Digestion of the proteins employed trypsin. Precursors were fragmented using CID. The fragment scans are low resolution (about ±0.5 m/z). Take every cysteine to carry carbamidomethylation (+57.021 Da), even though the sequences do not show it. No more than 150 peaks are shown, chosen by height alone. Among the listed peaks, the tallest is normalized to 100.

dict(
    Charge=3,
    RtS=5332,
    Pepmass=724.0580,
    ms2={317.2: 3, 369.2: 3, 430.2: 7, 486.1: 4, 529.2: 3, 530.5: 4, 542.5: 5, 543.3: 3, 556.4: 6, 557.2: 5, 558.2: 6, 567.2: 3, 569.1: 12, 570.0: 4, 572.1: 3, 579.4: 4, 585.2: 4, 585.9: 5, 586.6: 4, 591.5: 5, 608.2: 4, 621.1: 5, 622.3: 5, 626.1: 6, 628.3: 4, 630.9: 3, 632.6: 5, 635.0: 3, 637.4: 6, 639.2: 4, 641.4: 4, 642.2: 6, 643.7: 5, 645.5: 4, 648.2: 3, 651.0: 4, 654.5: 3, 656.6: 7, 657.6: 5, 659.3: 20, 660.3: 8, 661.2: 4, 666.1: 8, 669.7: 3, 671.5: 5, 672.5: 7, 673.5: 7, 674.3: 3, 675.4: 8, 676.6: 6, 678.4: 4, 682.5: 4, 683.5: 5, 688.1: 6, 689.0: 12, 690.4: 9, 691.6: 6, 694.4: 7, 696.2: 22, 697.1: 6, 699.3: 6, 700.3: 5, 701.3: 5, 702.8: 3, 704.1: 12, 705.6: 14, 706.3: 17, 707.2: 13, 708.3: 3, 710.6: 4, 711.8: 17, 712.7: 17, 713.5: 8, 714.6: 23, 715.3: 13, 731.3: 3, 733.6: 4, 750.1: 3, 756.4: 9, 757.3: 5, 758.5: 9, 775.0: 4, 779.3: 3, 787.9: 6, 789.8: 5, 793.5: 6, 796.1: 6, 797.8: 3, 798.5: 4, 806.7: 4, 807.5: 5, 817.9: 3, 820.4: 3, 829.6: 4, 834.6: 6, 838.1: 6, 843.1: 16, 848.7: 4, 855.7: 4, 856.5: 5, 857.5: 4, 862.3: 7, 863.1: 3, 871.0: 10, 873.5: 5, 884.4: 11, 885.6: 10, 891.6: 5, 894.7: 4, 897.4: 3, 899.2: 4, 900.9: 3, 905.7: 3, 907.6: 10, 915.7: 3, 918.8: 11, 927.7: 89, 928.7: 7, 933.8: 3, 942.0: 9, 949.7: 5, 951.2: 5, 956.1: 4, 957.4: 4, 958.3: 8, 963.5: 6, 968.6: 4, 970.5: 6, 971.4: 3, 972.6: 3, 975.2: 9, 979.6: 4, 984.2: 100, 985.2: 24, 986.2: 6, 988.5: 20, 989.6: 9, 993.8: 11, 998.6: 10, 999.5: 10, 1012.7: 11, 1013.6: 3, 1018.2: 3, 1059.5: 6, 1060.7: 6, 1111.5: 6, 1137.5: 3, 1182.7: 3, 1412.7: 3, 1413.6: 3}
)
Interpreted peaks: 317.2 (y3) | 430.2 (y4) | 659.3 (y6) | 660.3 (y6 13C) | 756.4 (b15(2+)) | 758.5 (y7) | 843.1 (y16(2+)) | 871.0 (b17(2+)) | 873.5 (y8) | 884.4 (b9) | 907.6 (y17(2+)) | 927.7 (b18(2+)) | 958.3 (y18(2+)) | 975.2 (b19-18(2+)) | 984.2 (b19(2+)) | 988.5 (y9) | 989.6 (y9 13C) | 993.8 (y19(2+)) | 998.6 (b10) | 1012.7 (b20(2+)) | 1059.5 (y10) | 1111.5 (b11) | 1182.7 (b12) | 1412.7 (b14) | 1413.6 (b14 13C)
Possible peptides: {"ALATEVEGLNIADDVTQLIGK": 0.99}
Modifications: none
Theoretical neutral mass: 2169.1529 Da
Mass error: -0.3 ppm
Matched intensity: 35%
Bonds covered: 15 of 20
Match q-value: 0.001
Observed mass: 2169.152 Da